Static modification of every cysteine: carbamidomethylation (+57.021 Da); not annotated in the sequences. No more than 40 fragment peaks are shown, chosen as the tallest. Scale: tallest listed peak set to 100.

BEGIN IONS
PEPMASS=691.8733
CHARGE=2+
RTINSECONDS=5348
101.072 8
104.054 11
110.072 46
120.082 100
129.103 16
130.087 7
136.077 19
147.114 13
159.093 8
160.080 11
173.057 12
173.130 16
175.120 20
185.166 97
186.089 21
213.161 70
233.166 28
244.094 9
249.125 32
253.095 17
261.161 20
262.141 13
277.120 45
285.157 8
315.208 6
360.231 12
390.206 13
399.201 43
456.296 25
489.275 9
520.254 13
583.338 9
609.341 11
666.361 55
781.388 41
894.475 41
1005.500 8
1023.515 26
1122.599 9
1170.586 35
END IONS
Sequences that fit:
1. VLFEIDGPIHDK 0.99
Precursor mass error: +5.7 ppm | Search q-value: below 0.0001 | From protein: Mitochondrial 54S ribosomal protein YmL47 (CAALFM_C201030WA, A0A1D8PG94) | Species: Candida albicans | Residues whose order the peaks leave open: V1-L2, P8-I9
Fragment ions:
110.072,immonium H
120.082,immonium F
129.103,y1-H2O
130.087,y1-NH3
147.114,y1
173.057,internal DG
185.166,a2
213.161,b2
233.166,internal LF-CO
249.125,internal FE-CO
253.095,internal HD
261.161,internal LF
262.141,y2
277.120,internal FE
360.231,b3
390.206,internal LFE
399.201,y3
489.275,b4
609.341,y5
666.361,y6
781.388,y7
894.475,y8
1005.500,y9-H2O
1023.515,y9
1170.586,y10

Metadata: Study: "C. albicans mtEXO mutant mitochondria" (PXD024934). Material from Candida albicans was analysed. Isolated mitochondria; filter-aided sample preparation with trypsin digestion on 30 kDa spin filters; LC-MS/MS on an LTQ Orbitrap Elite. The sample: material: isolated mitochondria; extract: FASP trypsin digest. Proteolytic enzyme: trypsin. Fragmentation: HCD; instrument: LTQ Orbitrap Elite.